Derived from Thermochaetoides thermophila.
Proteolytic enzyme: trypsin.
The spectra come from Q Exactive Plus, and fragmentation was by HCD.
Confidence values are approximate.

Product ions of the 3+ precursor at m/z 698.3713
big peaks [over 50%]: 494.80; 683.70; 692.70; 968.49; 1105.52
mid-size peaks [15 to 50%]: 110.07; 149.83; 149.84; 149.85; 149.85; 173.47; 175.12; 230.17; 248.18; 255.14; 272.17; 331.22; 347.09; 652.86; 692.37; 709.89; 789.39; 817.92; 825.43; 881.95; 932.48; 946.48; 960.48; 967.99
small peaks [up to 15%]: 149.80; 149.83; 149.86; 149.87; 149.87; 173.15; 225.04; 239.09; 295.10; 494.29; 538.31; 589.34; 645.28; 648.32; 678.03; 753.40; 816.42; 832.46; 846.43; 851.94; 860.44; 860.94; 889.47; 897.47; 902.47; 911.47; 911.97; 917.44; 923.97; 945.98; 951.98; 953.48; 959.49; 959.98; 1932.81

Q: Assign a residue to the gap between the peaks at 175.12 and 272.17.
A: It works out to 97.05, which fits proline (P) (residue mass 97.05).

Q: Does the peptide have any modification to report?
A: Yes. What should be reported: a TMT 6/10/11-plex tag on the N-terminus and a TMT 6/10/11-plex tag on K4.

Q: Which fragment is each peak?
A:
- 175.12: y1+
- 230.17: intact tag
- 255.14: y2-NH3+
- 272.17: y2+
- 331.22: b1+
- 494.80: b6++
- 538.31: b7++
- 652.86: b9++
- 692.37: prec-H2O+++
- 692.70: prec-NH3+++
- 709.89: b10++
- 753.40: b11++
- 789.39: y8+
- 816.42: b13-H2O++
- 817.92: y14++
- 825.43: b13++
- 846.43: y15++
- 851.94: b14-H2O++
- 860.94: b14++
- 881.95: y16++
- 902.47: b15-H2O++
- 911.47: b15++
- 911.97: b15++ isotope
- 917.44: y9+
- 1105.52: y11+

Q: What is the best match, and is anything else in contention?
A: [TMT6plex]-TAGK[TMT6plex]GDSTQNSGSATPR 99%

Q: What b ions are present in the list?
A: b1, b6, b7, b9, b10, b11, b13, b14 and b15.